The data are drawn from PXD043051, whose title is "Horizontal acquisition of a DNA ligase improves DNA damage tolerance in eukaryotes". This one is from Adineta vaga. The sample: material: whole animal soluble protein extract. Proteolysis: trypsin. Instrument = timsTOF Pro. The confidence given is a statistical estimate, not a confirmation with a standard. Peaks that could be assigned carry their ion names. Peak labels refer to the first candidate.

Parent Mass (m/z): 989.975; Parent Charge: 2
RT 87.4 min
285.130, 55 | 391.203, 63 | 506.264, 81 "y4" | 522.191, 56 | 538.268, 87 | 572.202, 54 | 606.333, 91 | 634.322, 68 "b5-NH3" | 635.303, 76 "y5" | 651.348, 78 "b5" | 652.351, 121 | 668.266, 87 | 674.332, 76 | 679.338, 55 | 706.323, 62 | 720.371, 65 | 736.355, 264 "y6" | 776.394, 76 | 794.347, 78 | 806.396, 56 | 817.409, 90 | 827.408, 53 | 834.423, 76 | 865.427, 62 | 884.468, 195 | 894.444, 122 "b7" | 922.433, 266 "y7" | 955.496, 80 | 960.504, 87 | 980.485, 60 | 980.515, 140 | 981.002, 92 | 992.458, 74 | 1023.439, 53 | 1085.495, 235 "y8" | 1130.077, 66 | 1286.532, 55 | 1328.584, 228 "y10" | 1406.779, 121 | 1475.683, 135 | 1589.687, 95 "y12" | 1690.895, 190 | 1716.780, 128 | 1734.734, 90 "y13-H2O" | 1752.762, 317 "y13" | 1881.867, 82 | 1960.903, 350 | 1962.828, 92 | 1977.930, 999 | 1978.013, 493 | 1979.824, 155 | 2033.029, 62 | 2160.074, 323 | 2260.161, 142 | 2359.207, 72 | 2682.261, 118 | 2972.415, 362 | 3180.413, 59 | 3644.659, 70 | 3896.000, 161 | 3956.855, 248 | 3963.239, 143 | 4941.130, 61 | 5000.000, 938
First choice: LLYNFNEYWTEMVEK
Certainty: firm
Could also be: -
PTMs: none
Formula: C93H131N19O27S
Intensity explained: 20%
Cleavages seen: 8 of 14
Order not fixed by the main ion series: N4-F5, N6-E7, M12-K15